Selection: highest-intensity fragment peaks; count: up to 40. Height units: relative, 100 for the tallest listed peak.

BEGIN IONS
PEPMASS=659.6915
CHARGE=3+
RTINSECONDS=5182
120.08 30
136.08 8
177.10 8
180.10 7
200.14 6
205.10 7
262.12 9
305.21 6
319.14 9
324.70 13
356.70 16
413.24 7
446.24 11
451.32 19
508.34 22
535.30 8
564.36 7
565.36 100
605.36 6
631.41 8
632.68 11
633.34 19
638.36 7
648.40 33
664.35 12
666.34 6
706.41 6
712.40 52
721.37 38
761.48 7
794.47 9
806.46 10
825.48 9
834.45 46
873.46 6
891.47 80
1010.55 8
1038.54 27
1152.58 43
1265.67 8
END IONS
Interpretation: [TMTpro]-TEEGLGFNIM[Oxidation]GGK[TMTpro] - very strong, 99%
PTMs: a TMTpro tag on the N-terminus, oxidation on M10 and a TMTpro tag on K13
Calculated mass: 1976.0534 Da
Precursor error: -0.4 ppm
Backbone bonds with an ion: 11 of 12
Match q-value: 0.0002
Source protein: Protein lin-7 homolog C (LIN7C, Q9NUP9)
Location: 99-111
Order not fixed by the main ion series: T1-E2
Peak annotations: 451.32 [y1], 508.34 [y2], 565.36 [y3], 712.40 [y4], 356.70 [y4^2], 825.48 [y5], 413.24 [y5^2], 535.30 [b2], 664.35 [b3], 721.37 [b4], 834.45 [b5], 891.47 [b6], 1038.54 [b7], 1152.58 [b8], 1265.67 [b9], 648.40 [y4-64], 324.70 [y4-64^2], 761.48 [y5-64], 873.46 [b6-18], 806.46 [a5], 1010.55 [a7], 638.36 [p-64^3], 177.10 [int GF-28], 205.10 [int GF], 262.12 [int FN], 319.14 [int GFN], 120.08 [F immonium], 305.21 [whole tag]

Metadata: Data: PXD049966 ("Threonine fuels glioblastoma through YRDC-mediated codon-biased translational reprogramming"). Species: Homo sapiens. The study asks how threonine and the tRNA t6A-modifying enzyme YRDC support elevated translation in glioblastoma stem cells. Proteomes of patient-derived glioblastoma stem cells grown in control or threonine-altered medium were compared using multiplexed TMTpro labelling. Experimental condition: strain: GSC456; material: glioblastoma stem cells; health: glioblastoma; fraction: 04. The protease used was trypsin. Which instrument and fragmentation? Orbitrap Fusion Lumos and HCD.